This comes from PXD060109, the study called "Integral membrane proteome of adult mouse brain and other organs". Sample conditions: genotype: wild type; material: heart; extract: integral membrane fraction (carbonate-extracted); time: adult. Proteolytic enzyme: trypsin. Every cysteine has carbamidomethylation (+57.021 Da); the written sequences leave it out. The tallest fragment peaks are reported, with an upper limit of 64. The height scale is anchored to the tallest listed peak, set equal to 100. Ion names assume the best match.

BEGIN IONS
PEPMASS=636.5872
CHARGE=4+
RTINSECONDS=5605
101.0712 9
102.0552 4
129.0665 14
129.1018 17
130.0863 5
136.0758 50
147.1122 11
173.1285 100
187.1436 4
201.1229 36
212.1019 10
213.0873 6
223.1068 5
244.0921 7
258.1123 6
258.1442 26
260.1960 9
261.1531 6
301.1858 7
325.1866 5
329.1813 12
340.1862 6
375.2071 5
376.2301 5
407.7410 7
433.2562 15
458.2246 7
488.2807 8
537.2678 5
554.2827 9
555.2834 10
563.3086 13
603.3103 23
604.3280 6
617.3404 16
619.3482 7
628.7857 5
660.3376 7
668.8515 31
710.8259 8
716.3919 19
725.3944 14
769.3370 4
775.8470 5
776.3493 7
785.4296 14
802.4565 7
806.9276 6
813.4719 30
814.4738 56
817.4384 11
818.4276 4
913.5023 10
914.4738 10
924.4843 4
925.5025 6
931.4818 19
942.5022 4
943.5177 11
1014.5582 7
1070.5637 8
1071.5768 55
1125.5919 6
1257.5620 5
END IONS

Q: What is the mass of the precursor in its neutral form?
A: The value is 2542.320 Da, the product of (m/z − 1.00728) and 4.

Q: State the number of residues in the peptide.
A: Residue count: 23.

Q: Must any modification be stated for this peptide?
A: No, none to report.

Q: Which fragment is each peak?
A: 129.10 -> y1-H2O | 130.09 -> y1-NH3 | 136.08 -> Y immonium | 147.11 -> y1 | 261.15 -> y3 | 325.19 -> internal PNL | 329.18 -> internal NTL | 433.26 -> b3 | 488.28 -> y5 | 537.27 -> internal PDPNL | 563.31 -> b10++ | 603.31 -> y6 | 617.34 -> b5 | 660.34 -> b12-NH3++ | 668.85 -> b12++ | 716.39 -> y7 | 725.39 -> b13++ | 785.43 -> b7 | 806.93 -> b14++ | 817.44 -> y8 | 914.47 -> b16++ | 931.48 -> y9 | 1125.59 -> b10

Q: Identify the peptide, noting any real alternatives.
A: {"RYLPSPAKPDPNLYNTLDLNGGK": "high, 99%"}

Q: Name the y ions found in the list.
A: y1, y3, y5, y6, y7, y8 and y9.

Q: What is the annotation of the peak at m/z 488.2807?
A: m/z 488.2807 corresponds to y5, i.e. the last 5 residues (LNGGK), charge 1+.

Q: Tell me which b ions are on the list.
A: b3, b5, b7, b10, b12, b13, b14 and b16.

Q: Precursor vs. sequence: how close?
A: theoretical_mz=636.5868; error=+0.7 ppm.